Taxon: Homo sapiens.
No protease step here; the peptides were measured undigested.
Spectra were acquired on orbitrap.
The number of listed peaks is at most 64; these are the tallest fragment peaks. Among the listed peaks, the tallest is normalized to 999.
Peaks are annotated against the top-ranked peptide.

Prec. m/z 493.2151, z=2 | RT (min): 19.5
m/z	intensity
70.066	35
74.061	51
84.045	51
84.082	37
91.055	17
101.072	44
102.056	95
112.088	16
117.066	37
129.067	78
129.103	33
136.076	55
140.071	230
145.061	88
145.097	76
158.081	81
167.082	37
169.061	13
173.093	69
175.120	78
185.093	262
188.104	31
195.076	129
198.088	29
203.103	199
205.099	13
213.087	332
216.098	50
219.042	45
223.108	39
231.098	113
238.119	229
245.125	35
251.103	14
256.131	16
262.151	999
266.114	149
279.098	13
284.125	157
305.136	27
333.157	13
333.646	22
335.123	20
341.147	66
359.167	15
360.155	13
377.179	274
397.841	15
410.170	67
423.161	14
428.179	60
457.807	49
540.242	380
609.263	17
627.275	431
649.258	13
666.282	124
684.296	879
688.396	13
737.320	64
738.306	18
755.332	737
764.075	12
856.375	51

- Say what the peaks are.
  175.12 -> y1 +R, 262.15 -> y2 +S, 377.18 -> y3 +D, 540.24 -> y4 +Y, 627.28 -> y5 +S, 684.30 -> y6 +G, 755.33 -> y7 +A, 856.38 -> y8 +T, 231.10 -> b2 +ET, 245.13 -> y2-NH3, 359.17 -> y3-H2O, 360.16 -> y3-NH3, 305.14 -> y5-H2O(2+), 666.28 -> y6-H2O, 333.65 -> y6-H2O(2+), 737.32 -> y7-H2O, 738.31 -> y7-NH3, 213.09 -> b2-H2O, 284.13 -> b3-H2O, 341.15 -> b4-H2O, 428.18 -> b5-H2O, 102.06 -> a1, 203.10 -> a2, 101.07 -> int. AG-CO, 117.07 -> int. GS-CO, 129.07 -> int. AG, 145.06 -> int. GS, 145.10 -> int. TA-CO, 173.09 -> int. TA, 198.09 -> int. AGS-H2O, 216.10 -> int. AGS, 223.11 -> int. SY-CO, 251.10 -> int. SY, 279.10 -> int. YD, 74.06 -> immonium T, 84.05 -> immonium E-H2O, 112.09 -> immonium R-NH3, 136.08 -> immonium Y

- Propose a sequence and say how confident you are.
  ETAGSYDSR [very high]

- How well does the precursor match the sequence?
  The error is +0.8 ppm, given a calculated m/z of 493.2147.

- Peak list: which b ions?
  b2.